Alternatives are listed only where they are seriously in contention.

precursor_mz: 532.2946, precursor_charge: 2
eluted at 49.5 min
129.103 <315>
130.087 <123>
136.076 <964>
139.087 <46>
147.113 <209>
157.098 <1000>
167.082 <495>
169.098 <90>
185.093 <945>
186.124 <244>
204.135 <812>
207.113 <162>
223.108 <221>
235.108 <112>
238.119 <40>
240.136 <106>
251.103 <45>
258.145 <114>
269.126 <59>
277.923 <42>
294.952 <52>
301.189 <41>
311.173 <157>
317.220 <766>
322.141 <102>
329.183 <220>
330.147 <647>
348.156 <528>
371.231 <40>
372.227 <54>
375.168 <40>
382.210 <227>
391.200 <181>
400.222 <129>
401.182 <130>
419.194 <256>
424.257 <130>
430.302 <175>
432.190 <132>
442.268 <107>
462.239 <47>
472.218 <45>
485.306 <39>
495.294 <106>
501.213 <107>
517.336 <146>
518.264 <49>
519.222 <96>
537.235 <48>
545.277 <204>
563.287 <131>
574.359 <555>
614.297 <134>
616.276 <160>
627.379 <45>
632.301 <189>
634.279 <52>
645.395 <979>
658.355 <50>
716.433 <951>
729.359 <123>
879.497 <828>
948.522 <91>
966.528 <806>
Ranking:
- PSYAAGSIIGK - 99%
Elemental formula: C48H78N12O15; Monoisotopic mass: 1062.5710 Da; Precursor mass error: +3.5 ppm; Matched intensity: 84%; Backbone bonds with an ion: 10 of 10; Measured neutral mass: 1062.575 Da; Order taken from the database: none
Marked peaks: a(2) 157.098; y(7) 645.395; imm. Y 136.076; y(8) 716.433; b(2) 185.093; y(9) 879.497; y(2) 204.135; y(10) 966.528; y(3) 317.220; b(3)-H2O 330.147; y(6) 574.359; b(3) 348.156; b(2)-H2O 167.082; y(1)-H2O 129.103; b(4) 419.194; y(2)-H2O 186.124; int. SY-CO 223.108; int. AGSI 329.183; y(1) 147.113; a(4) 391.200; y(4) 430.302; int. YA-CO 207.113; b(7)-H2O 616.276; y(5) 517.336; b(4)-H2O 401.182; b(8)-H2O 729.359; y(1)-NH3 130.087; int. GSI 258.145; int. YA 235.108; int. GSI-H2O 240.136; int. SYA 322.141; y(10)-H2O 948.522; b(7) 634.279; int. SY 251.103; b(5)-H2O 472.218; y(7)-H2O 627.379; int. GSII 371.231

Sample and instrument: The sample derives from Homo sapiens. Fragmentation | HCD.